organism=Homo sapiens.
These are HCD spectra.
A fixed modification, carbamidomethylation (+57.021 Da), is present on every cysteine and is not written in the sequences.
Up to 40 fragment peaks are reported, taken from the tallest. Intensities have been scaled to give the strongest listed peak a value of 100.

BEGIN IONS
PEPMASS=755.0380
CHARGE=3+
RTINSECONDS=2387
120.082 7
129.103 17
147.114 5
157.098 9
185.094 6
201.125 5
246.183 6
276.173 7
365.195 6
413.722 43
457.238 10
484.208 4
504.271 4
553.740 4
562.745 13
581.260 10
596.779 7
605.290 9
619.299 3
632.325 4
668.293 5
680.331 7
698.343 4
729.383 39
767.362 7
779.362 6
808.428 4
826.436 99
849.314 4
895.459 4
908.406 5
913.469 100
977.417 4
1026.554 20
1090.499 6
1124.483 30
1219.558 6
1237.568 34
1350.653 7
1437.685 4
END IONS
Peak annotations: 147.114 y1 | 246.183 y2 | 504.271 y4 | 632.325 y5 | 729.383 y6 | 365.195 y6++ | 826.436 y7 | 413.722 y7++ | 913.469 y8 | 457.238 y8++ | 1026.554 y9 | 276.173 b2 | 779.362 b7 | 908.406 b8 | 1124.483 b10 | 562.745 b10++ | 1237.568 b11 | 1350.653 b12 | 1437.685 b13 | 129.103 y1-H2O | 808.428 y7-H2O | 895.459 y8-H2O | 553.740 b10-H2O++ | 1219.558 b11-H2O | 157.098 SP-CO internal | 185.094 SP internal | 201.125 IS internal | 484.208 PQEE internal | 581.260 PPQEE internal | 680.331 PPQEEV internal | 120.082 imm F
Ranking:
1. FKTESGEETDLISPPQEEVK - 99%
PTMs: none; Chemical formula: C98H155N23O38; Monoisotopic mass: 2262.0903 Da; Precursor error: +0.8 ppm; Intensity explained: 92%; Protein match: Trans-Golgi network integral membrane protein 2 (TGOLN2, O43493); Organism: Homo sapiens